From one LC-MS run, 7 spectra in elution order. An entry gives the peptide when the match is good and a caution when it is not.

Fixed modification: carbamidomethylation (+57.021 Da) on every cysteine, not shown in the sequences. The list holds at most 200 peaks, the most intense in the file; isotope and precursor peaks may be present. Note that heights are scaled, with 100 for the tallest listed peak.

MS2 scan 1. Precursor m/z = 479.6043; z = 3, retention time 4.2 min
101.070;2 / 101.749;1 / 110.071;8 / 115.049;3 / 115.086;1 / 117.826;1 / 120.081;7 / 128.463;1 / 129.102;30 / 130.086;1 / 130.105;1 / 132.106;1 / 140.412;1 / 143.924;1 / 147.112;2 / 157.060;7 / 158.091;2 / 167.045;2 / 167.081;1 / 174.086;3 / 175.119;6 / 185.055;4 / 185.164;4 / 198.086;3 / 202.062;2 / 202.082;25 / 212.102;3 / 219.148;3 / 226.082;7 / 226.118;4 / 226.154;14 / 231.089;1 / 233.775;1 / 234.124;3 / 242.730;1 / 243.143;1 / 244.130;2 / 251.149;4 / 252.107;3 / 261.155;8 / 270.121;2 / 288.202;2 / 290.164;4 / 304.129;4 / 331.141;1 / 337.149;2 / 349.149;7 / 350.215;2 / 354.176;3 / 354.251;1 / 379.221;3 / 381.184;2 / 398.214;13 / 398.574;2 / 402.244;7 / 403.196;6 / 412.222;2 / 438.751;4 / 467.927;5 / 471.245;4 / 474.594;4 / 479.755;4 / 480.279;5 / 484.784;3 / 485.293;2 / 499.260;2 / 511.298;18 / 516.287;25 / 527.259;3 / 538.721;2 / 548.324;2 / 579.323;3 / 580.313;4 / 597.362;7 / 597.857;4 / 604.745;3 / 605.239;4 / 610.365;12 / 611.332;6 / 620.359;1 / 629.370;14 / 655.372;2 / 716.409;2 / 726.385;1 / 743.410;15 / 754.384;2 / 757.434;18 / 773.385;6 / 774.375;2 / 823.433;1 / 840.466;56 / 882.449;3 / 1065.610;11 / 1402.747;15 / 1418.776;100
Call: QDKPKPNLNNLR (99%)
Backbone bonds with an ion: 10 of 11
Fragment matches: 175.119 y1 | 288.202 y2 | 402.244 y3 | 516.287 y4 | 629.370 y5 | 743.410 y6 | 840.466 y7 | 484.784 y8++ | 1065.610 y9 | 597.362 y10++ | 398.574 y10+++ | 158.091 y1-NH3 | 499.260 y4-NH3 | 726.385 y6-NH3 | 823.433 y7-NH3 | 412.222 y7-NH3++ | 226.082 b2-H2O | 354.176 b3-H2O | 226.118 b4-H2O++ | 579.323 b5-H2O | 290.164 b5-H2O++ | 101.070 a1 | 354.251 internal KPK
Further peaks fit a co-eluting peptide: SNFVLHNK, charge 2, m/z 479.76; its peaks: 147.112 y1 | 202.082 b2 | 261.155 y2 | 349.149 b3 | 398.214 y3 | 511.298 y4 | 610.365 y5 | 757.434 y6

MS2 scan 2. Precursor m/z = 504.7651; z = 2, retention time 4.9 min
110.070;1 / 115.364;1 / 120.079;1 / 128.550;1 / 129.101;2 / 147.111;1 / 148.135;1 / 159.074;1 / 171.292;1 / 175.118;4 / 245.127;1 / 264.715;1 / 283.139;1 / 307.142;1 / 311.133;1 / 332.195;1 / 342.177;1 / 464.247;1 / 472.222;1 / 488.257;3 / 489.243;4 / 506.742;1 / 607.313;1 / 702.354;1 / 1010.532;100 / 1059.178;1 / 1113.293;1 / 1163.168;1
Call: unknown

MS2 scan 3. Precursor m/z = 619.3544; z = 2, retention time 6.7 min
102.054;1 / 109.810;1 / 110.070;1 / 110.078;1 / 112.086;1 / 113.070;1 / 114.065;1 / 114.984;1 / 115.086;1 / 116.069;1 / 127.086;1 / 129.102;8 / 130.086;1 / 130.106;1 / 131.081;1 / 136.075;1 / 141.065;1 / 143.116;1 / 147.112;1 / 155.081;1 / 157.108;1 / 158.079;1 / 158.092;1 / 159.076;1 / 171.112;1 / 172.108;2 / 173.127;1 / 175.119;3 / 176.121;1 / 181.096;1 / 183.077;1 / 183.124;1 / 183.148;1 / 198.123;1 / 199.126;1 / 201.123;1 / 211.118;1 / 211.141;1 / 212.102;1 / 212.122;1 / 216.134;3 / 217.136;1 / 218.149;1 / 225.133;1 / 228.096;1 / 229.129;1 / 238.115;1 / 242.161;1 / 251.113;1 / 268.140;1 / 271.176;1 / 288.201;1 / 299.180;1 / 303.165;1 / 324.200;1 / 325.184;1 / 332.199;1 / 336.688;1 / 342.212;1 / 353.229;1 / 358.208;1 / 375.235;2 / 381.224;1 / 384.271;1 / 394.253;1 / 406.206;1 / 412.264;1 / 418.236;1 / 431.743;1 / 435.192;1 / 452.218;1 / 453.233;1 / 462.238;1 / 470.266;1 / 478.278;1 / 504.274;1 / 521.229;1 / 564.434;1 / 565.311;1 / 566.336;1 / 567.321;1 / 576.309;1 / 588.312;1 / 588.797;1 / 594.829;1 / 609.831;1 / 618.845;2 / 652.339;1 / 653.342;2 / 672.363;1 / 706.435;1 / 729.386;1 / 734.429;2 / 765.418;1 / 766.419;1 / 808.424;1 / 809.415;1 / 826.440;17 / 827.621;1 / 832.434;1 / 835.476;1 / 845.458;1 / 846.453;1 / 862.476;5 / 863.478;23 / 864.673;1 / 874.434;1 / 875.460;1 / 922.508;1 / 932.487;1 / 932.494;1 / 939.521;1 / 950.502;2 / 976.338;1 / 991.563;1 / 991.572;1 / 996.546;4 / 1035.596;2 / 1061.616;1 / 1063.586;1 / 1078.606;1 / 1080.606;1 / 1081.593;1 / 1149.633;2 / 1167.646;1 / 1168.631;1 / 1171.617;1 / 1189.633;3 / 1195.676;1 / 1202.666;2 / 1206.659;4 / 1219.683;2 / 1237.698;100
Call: AARVAPAEPLSR (85%); alternatively other (15%)
Backbone bonds with an ion: 5 of 11
Fragment matches: 175.119 y1 | 375.235 y3 | 672.363 y6 | 336.688 y6++ | 939.521 y9 | 470.266 y9++ | 299.180 b3 | 566.336 b6 | 766.419 b8 | 863.478 b9 | 1063.586 b11 | 157.108 y1-H2O | 158.092 y1-NH3 | 358.208 y3-NH3 | 922.508 y9-NH3 | 1078.606 y10-NH3 | 1149.633 y11-NH3 | 381.224 b4-NH3 | 845.458 b9-H2O | 846.453 b9-NH3 | 115.086 a2 | 835.476 a9 | 1035.596 a11 | 1237.698 p | 102.054 Imm-E | 112.086 Imm-R-NH3 | 176.121 y1 M+1

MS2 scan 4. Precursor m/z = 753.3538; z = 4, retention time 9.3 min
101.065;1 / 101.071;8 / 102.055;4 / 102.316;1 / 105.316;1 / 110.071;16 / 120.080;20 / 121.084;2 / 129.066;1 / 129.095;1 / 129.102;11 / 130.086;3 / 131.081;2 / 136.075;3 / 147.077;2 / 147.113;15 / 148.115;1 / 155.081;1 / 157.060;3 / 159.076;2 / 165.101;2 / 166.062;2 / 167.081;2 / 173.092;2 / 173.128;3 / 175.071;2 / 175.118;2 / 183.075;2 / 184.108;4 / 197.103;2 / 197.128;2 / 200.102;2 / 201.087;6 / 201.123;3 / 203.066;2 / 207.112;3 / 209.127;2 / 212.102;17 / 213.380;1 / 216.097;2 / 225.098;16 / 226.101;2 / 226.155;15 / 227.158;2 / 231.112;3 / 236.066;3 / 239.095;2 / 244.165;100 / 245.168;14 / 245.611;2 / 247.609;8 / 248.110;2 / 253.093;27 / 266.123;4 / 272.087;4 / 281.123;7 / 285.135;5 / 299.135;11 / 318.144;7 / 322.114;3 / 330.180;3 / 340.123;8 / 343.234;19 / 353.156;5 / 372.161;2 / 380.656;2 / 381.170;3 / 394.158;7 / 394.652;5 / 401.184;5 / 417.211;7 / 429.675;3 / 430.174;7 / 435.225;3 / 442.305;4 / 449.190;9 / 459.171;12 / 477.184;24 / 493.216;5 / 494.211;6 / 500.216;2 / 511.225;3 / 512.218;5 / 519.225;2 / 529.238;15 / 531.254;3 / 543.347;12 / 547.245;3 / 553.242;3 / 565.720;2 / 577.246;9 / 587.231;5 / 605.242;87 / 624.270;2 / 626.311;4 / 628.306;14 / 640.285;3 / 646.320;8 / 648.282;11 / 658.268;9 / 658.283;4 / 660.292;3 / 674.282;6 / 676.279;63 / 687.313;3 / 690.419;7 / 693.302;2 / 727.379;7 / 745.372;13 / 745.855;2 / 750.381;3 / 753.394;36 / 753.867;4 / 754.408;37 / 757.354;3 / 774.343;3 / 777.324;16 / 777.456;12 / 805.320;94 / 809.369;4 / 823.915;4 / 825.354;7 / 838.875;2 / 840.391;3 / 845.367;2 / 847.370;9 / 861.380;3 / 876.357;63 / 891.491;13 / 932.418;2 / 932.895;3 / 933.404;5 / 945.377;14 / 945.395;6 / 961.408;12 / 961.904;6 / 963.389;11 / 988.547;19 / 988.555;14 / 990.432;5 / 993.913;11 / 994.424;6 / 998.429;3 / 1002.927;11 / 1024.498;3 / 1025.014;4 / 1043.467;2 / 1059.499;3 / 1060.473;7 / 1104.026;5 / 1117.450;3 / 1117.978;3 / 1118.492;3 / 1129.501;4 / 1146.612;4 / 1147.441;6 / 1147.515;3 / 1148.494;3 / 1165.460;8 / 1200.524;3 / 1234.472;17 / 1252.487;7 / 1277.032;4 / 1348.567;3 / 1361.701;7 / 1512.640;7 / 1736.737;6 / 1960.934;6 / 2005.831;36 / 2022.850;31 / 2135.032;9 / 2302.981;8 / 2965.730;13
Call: DHSHQAEASSDSIFHSQGTPNSFTVVPK (99%)
Backbone bonds with an ion: 24 of 27
Fragment matches: 147.113 y1 | 244.165 y2 | 343.234 y3 | 442.305 y4 | 543.347 y5 | 690.419 y6 | 777.456 y7 | 891.491 y8 | 988.547 y9 | 1146.612 y11 | 1361.701 y13 | 1024.498 y19++ | 2135.032 y20 | 253.093 b2 | 340.123 b3 | 477.184 b4 | 239.095 b4++ | 605.242 b5 | 676.279 b6 | 805.320 b7 | 876.357 b8 | 963.389 b9 | 1165.460 b11 | 1252.487 b12 | 1512.640 b14 | 825.354 b15++ | 1736.737 b16 | 932.895 b17++ | 961.408 b18++ | 2022.850 b19 | 129.102 y1-H2O | 130.086 y1-NH3 | 226.155 y2-H2O | 1059.499 y20-NH3++ | 322.114 b3-H2O | 459.171 b4-H2O | 587.231 b5-H2O | 658.268 b6-H2O | 394.158 b7-H2O++ | 394.652 b7-NH3++ | 429.675 b8-H2O++ | 430.174 b8-NH3++ | 945.377 b9-H2O | 1147.441 b11-H2O | 1234.472 b12-H2O | 674.282 b13-H2O++ | 2005.831 b19-NH3 | 1002.927 b19-H2O++ | 2302.981 b22-H2O | 225.098 a2 | 449.190 a4 | 577.246 a5 | 648.282 a6 | 777.324 a7 | 131.081 internal AS-CO | 147.077 internal SS-CO | 157.060 internal SS-H2O | 159.076 internal AS | 173.092 internal AE-CO | 173.128 internal SI-CO | 175.071 internal SS | 183.075 internal AE-H2O | 184.108 internal PN-CO | 197.128 internal VP | 200.102 internal QA | 201.087 internal AE | 201.123 internal SI | 203.066 internal SD | 212.102 internal PN | 216.097 internal SQ | 266.123 internal HQ | 281.123 internal PNS-H2O | 285.135 internal FH | 299.135 internal PNS | 353.156 internal SHQ | 435.225 internal SFTV | 646.320 internal PNSFTV | 101.071 Imm-Q | 102.055 Imm-E | 110.071 Imm-H | 120.080 Imm-F | 121.084 Imm-F M+1 | 148.115 y1 M+1 | 226.101 a2 M+1 | 227.158 y2-H2O M+1 | 245.168 y2 M+1 | 933.404 b17++ M+1 | 961.904 b18++ M+1

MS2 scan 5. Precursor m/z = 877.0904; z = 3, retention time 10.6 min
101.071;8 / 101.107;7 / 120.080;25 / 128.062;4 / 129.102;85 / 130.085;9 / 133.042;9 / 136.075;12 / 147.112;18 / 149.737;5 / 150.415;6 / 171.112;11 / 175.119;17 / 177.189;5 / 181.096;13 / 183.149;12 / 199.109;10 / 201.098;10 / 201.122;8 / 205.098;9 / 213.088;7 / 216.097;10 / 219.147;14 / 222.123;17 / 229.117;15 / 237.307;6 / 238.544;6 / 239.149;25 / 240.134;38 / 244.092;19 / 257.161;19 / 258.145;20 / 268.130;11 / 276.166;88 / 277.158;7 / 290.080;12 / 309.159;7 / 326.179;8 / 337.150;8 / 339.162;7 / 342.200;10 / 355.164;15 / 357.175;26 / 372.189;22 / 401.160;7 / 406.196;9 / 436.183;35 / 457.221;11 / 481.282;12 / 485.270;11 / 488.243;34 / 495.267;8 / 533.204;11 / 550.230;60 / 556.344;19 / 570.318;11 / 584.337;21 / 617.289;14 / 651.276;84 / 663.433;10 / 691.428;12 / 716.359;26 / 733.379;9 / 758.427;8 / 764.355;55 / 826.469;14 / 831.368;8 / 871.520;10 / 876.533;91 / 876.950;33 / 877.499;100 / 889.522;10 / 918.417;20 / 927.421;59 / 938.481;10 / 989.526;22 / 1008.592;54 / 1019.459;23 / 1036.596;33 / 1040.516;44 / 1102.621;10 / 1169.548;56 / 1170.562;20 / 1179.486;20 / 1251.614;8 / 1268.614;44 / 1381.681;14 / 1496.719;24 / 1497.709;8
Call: LGPGRPLPTFPTSECTSDVEPDTR (99%)
Backbone bonds with an ion: 14 of 23
Fragment matches: 175.119 y1 | 276.166 y2 | 488.243 y4 | 617.289 y5 | 716.359 y6 | 831.368 y7 | 918.417 y8 | 1019.459 y9 | 1179.486 y10 | 171.112 b2 | 481.282 b5 | 691.428 b7 | 889.522 b9 | 1036.596 b10 | 871.520 b9-H2O | 663.433 a7 | 1008.592 a10 | 120.080 Imm-F | 133.042 Imm-C(cam)

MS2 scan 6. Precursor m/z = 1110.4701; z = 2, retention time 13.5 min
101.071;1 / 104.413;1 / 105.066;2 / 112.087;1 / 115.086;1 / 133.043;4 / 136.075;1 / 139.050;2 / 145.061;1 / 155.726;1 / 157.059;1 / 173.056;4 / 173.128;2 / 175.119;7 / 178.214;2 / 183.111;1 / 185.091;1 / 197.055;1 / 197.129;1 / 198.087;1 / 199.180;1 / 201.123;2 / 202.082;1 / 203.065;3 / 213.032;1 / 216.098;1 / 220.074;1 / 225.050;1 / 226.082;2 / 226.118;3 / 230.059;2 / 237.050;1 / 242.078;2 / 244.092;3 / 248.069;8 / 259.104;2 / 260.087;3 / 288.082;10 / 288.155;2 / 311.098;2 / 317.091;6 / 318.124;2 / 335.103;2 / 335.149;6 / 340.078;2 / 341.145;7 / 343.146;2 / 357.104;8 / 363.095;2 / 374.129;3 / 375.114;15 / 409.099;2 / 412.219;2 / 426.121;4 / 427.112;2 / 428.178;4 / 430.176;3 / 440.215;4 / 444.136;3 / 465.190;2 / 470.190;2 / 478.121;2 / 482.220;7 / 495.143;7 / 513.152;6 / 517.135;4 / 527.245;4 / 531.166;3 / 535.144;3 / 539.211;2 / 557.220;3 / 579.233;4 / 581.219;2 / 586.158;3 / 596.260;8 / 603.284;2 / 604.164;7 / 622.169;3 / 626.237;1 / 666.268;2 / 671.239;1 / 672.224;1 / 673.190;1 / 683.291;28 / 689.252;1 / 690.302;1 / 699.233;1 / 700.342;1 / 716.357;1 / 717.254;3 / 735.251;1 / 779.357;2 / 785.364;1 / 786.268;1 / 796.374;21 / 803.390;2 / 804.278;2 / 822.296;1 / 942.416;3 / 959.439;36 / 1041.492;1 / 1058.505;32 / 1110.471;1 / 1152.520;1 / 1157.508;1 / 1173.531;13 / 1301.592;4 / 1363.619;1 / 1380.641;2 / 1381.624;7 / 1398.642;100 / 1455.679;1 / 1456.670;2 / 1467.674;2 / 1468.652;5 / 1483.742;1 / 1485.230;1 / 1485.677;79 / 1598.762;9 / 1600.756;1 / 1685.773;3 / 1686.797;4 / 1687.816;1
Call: DGDSCSISPQDVYLSNFCR (99%)
Backbone bonds with an ion: 17 of 18
Fragment matches: 175.119 y1 | 335.149 y2 | 482.220 y3 | 596.260 y4 | 683.291 y5 | 796.374 y6 | 959.439 y7 | 1058.505 y8 | 1173.531 y9 | 1301.592 y10 | 1398.642 y11 | 1485.677 y12 | 1598.762 y13 | 173.056 b2 | 288.082 b3 | 375.114 b4 | 535.144 b5 | 822.296 b8 | 318.124 y2-NH3 | 465.190 y3-NH3 | 579.233 y4-NH3 | 666.268 y5-NH3 | 942.416 y7-NH3 | 1380.641 y11-H2O | 1381.624 y11-NH3 | 1467.674 y12-H2O | 1468.652 y12-NH3 | 357.104 b4-H2O | 517.135 b5-H2O | 604.164 b6-H2O | 717.254 b7-H2O | 804.278 b8-H2O | 145.061 a2 | 260.087 a3 | 1110.471 p++ | 173.128 internal SI-CO | 183.111 internal SI-H2O | 185.091 internal SP | 201.123 internal SI | 202.082 internal SN | 203.065 internal DS | 216.098 internal QD-CO | 220.074 internal SC-CO | 226.118 internal PQ | 230.059 internal SC-H2O | 244.092 internal QD | 248.069 internal SC | 288.155 internal SIS | 317.091 internal SCS-H2O | 335.103 internal SCS | 341.145 internal PQD | 363.095 internal DSC | 428.178 internal SPQD | 440.215 internal PQDV | 716.357 internal PQDVYL | 101.071 Imm-Q | 112.087 Imm-R-NH3 | 133.043 Imm-C(cam) | 136.075 Imm-Y

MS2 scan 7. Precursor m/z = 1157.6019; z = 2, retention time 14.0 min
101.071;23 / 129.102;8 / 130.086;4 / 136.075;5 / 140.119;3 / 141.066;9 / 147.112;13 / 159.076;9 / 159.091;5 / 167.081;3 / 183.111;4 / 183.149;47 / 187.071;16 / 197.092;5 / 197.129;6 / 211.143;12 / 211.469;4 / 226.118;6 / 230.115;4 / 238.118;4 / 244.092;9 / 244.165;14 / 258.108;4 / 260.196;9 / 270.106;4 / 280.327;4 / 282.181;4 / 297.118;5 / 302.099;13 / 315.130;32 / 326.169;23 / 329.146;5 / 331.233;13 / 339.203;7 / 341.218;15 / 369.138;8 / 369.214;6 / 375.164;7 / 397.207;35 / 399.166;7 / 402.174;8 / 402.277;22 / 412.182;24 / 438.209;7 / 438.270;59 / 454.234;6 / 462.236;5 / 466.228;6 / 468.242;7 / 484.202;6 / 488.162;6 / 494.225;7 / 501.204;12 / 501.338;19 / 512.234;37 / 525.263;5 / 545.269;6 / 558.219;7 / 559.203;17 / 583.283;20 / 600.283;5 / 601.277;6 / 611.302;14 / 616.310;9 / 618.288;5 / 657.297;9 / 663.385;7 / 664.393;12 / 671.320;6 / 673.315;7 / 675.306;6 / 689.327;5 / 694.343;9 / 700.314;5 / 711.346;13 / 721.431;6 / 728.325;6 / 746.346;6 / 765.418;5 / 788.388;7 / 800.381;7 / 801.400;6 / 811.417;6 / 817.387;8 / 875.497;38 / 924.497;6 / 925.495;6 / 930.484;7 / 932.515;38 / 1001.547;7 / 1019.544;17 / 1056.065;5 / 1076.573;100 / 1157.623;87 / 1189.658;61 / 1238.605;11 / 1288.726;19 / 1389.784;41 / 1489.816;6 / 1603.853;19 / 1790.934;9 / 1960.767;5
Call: not identified

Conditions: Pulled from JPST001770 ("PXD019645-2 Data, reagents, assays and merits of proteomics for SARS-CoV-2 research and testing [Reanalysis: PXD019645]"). The protease here was trypsin. Acquisition was done on Orbitrap Fusion Lumos.